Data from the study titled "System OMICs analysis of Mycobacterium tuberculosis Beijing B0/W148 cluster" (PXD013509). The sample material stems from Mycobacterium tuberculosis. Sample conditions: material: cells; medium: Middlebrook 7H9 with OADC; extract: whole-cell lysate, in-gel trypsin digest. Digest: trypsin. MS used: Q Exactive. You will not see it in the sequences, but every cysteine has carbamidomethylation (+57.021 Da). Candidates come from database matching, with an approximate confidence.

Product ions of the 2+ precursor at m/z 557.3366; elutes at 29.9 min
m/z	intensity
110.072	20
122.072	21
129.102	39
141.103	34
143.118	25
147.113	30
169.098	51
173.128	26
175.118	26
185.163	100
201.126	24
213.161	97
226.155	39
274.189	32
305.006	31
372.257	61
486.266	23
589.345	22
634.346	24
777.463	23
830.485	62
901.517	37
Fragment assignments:
147.113 y1
372.257 y3
634.346 y5
830.485 y7
901.517 y8
213.161 b2
129.102 y1-H2O
185.163 a2
141.103 int AP-CO
169.098 int AP
226.155 int PK
Leading candidate: LVAPVFDPKK, probability 99%
Chemical formula: C54H88N12O13 | Error: -0.7 ppm | Backbone bonds with an ion: 5 of 9 | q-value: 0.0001 | Observed mass: 1112.659 Da | Order taken from the database: L1-V2, P4-V5, F6-D7, P8-K9